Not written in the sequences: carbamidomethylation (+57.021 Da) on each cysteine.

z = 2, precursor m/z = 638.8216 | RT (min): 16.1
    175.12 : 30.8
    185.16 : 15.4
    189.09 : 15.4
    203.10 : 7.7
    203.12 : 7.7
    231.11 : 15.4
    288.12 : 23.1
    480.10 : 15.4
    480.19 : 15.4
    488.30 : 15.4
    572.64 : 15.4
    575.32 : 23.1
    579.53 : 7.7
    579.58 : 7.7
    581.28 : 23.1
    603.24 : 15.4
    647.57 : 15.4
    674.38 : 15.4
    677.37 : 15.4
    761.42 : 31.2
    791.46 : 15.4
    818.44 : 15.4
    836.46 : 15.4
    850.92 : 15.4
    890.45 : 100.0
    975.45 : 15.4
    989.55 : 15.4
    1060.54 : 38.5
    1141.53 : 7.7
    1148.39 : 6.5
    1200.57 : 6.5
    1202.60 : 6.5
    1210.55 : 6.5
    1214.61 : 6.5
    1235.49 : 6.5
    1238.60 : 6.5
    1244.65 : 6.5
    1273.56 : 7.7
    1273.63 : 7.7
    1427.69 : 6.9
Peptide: SEAVESVSEAIR
ID confidence: almost certain, 99%
Chemical formula: C52H89N15O22
Theoretical neutral mass: 1275.6307 Da
Precursor error: -1.6 ppm
Share of listed intensity explained: 37%
Backbone bonds with an ion: 6 of 11
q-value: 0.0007
Precursor neutral mass: 1275.629 Da
Fragment assignments:
175.12 y1
575.32 y5
674.38 y6
761.42 y7
890.45 y8
288.12 b3
189.09 a2

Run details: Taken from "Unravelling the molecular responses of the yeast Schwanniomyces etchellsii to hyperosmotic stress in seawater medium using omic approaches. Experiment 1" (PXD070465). The protein sample was treated with trypsin for digestion. Acquisition was done on TripleTOF 6600+.